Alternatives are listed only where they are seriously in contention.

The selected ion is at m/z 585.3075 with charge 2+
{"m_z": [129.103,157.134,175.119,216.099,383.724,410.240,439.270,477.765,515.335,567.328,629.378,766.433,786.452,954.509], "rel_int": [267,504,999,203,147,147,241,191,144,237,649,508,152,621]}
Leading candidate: SQSTHNIQVR, almost certain
Elemental formula: C47H80N18O17
Theoretical neutral mass: 1168.5949 Da
Backbone bonds with an ion: 5 of 9
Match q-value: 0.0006
Neutral mass: 1168.600 Da
Order not fixed by the main ion series: S1-Q2, S3-T4, I7-V9
Annotation: {"175.119": "y1", "216.099": "b2", "383.724": "y6^2", "477.765": "y8^2", "515.335": "y4", "629.378": "y5", "766.433": "y6", "954.509": "y8"}

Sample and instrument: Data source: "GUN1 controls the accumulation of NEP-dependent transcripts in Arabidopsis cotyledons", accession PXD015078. Taxonomy: Arabidopsis thaliana. Digestion of the proteins employed trypsin. Acquisition instrument: Q Exactive.